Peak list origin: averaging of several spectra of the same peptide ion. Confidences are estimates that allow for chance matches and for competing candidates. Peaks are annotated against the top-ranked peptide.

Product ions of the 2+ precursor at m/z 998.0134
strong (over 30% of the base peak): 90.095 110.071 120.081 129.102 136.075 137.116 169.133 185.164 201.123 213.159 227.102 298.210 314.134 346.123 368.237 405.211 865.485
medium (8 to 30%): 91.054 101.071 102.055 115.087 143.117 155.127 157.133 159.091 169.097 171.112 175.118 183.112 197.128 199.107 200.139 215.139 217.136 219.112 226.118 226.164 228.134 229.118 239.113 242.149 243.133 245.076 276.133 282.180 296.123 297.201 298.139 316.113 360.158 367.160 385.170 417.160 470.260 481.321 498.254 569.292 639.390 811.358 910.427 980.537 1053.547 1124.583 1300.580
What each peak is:
- y1, 155.127
- y2, 226.164
- y3, 297.201
- y4, 368.237
- y5, 481.321
- y7, 639.390
- y9, 865.485
- y11, 1053.547
- y12, 1124.583
- b2, 213.159
- y1-H2O, 137.116
- a2, 185.164
- imm E, 102.055
Sequence: LVTDEAELAGMPESALAAAK(+8.01)
Probability: 0.99
Lower-ranked matches: -
Monoisotopic mass: 1994.0122 Da; Source protein: Oligopeptidase A (prlC, P27298); Protein positions: 180-199; Organism: Escherichia coli; Order taken from the database: L1-V2, T3-L8, G10-M11, P12-E13, S14-A15

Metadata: Taxon: Escherichia coli. Acquired with HCD fragmentation.